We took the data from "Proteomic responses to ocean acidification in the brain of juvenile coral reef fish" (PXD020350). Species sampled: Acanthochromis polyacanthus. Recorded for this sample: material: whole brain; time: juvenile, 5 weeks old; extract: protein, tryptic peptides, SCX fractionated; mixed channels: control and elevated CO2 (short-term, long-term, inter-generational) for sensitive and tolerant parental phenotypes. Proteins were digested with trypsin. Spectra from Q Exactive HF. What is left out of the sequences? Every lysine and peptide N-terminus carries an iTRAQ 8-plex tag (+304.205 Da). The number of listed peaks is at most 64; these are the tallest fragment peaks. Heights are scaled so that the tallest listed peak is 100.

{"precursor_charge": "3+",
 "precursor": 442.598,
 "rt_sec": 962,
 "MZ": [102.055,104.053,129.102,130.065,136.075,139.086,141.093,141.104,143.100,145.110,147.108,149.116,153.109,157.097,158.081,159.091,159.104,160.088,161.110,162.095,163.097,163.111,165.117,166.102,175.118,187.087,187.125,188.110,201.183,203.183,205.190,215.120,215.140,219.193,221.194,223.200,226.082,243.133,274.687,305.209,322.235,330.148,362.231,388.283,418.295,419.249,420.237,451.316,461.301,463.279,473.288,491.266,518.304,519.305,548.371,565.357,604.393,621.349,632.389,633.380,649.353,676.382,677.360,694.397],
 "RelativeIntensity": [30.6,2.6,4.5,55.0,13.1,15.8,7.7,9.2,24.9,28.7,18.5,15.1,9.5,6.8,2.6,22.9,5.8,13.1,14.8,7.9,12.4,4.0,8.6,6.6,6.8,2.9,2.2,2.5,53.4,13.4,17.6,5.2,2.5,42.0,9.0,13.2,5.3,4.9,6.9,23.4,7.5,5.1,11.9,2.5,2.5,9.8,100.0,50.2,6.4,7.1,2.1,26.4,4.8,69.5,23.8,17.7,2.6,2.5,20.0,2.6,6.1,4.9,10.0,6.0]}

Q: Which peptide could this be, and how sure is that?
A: DIVEGGK
Est. probability: 85%
Could also be: DVIEGGK (5%)

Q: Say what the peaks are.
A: {"420.237": "b1", "451.316": "y1", "102.055": "immonium E", "305.209": "tag ion", "632.389": "b3", "565.357": "y3", "694.397": "y4", "676.382": "y4-H2O", "604.393": "a3"}

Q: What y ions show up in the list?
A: y1, y3 and y4.